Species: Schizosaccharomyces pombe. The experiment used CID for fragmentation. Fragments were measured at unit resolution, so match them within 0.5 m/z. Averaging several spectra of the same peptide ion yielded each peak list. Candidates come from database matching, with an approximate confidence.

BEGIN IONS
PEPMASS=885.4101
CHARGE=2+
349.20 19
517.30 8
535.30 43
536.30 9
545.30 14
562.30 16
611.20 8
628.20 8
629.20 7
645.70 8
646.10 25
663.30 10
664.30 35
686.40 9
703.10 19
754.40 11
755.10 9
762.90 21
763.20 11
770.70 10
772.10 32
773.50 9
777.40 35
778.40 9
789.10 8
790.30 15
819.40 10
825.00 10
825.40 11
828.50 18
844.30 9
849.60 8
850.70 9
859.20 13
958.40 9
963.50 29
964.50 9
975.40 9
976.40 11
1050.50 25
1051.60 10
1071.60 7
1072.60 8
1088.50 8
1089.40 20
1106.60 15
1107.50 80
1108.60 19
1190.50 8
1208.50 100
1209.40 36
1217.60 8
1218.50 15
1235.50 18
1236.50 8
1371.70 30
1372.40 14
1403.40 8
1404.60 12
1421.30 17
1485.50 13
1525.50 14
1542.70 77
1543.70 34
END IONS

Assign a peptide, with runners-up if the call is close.
NIGNYTGSWLEWSDK [firm, 99%]

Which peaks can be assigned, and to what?
- 349.20: y3
- 535.30: y4
- 664.30: y5
- 777.40: y6
- 963.50: y7
- 1050.50: y8
- 1107.50: y9
- 1208.50: y10
- 1371.70: y11
- 686.40: y11^2
- 1542.70: y13
- 772.10: y13^2
- 828.50: y14^2
- 562.30: b5
- 663.30: b6
- 1106.60: b10
- 1235.50: b11
- 517.30: y4-18
- 1190.50: y10-18
- 545.30: b5-17
- 790.30: b8-17
- 975.40: b9-18
- 976.40: b9-17
- 1088.50: b10-18
- 1217.60: b11-18
- 1218.50: b11-17
- 1404.60: b12-17
- 536.30: y4 13C
- 778.40: y6 13C
- 964.50: y7 13C
- 1051.60: y8 13C
- 1108.60: y9 13C
- 1209.40: y10 13C
- 1236.50: b11 13C
- 1543.70: y13 13C

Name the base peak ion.
What appears at m/z 1208.50 is y10, namely the last 10 residues (TGSWLEWSDK), charge 1+.

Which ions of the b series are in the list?
b5, b6, b10 and b11.